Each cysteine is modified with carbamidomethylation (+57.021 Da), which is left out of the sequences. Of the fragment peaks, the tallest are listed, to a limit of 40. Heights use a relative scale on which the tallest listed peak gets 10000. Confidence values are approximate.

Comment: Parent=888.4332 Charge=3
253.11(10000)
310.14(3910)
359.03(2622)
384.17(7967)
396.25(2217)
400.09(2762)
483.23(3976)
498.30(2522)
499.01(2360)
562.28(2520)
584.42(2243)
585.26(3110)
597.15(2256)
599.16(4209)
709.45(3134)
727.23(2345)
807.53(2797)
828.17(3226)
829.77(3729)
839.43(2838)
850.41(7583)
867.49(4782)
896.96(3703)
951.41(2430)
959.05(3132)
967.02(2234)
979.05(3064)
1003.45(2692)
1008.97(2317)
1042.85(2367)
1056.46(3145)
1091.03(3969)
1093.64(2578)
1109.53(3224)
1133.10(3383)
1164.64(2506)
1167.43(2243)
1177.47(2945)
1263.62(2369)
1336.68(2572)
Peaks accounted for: no ion series assigned
ID: no confident match
Measured neutral mass: 2662.278 Da

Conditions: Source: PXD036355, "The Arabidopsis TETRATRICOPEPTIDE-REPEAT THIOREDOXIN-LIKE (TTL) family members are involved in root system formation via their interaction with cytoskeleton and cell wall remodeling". Sample organism: Arabidopsis thaliana. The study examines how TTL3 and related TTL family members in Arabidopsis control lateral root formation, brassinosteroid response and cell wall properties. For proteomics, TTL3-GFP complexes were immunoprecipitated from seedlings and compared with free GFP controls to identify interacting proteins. Experimental condition: material: seedlings (2-week-old); extract: anti-GFP immunoprecipitate. Enzyme used for proteolysis: trypsin. The instrument was Orbitrap Fusion. MS2 resolution: low (0.5 m/z tolerance).